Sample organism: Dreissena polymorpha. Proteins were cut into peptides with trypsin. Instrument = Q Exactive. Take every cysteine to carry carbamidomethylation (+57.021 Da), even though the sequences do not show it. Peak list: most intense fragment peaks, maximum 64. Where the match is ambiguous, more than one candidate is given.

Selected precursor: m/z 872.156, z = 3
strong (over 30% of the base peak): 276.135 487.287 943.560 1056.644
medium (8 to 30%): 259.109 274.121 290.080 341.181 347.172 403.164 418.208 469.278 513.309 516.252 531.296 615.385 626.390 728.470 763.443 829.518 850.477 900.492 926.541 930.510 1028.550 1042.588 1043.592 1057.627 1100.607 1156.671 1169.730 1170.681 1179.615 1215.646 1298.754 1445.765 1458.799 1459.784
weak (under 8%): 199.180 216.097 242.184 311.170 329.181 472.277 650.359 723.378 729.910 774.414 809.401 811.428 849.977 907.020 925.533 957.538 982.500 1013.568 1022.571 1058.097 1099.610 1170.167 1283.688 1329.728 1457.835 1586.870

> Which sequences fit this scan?
* FQAALKDGVLLCELINTLKPGSVK [high]

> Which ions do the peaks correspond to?
| m/z | ion |
|---|---|
| 487.287 | y5 |
| 943.560 | y9 |
| 276.135 | b2 |
| 1056.644 | y10 |
| 1043.592 | b10 |
| 347.172 | b3 |
| 615.385 | y6 |
| 829.518 | y8 |
| 930.510 | b9 |
| 1458.799 | y13 |
| 403.164 | internal LCE |
| 1169.730 | y11 |
| 1156.671 | b11 |
| 290.080 | internal CE |
| 469.278 | y5-H2O |
| 728.470 | y7 |
| 418.208 | b4 |
| 1298.754 | y12 |
| 926.541 | y9-NH3 |
| 1445.765 | b13 |
| 516.252 | internal LLCE |
| 531.296 | b5 |
| 259.109 | b2-NH3 |
| 1042.588 | y19^2+ |
| 274.121 | internal LC |
| 341.181 | internal PGSV |
| 925.533 | y9-H2O |
| 311.170 | internal INT-H2O |
| 472.277 | y9^2+ |
| 729.910 | y13^2+ |
| 329.181 | internal INT |
| 774.414 | b7 |
| 216.097 | internal NT |
| 723.378 | b13^2+ |
| 1170.167 | y22^2+ |

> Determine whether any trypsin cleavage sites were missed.
The count is 1, after K6.

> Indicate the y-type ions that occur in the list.
y5, y6, y7, y8, y9, y10, y11, y12, y13, y19 and y22.

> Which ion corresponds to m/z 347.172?
m/z 347.172 is identified as b3, representing the first 3 residues (FQA), charge 1+.

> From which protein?
Transgelin (DPMN_103316, A0A9D4H5V8), residues 57 to 80.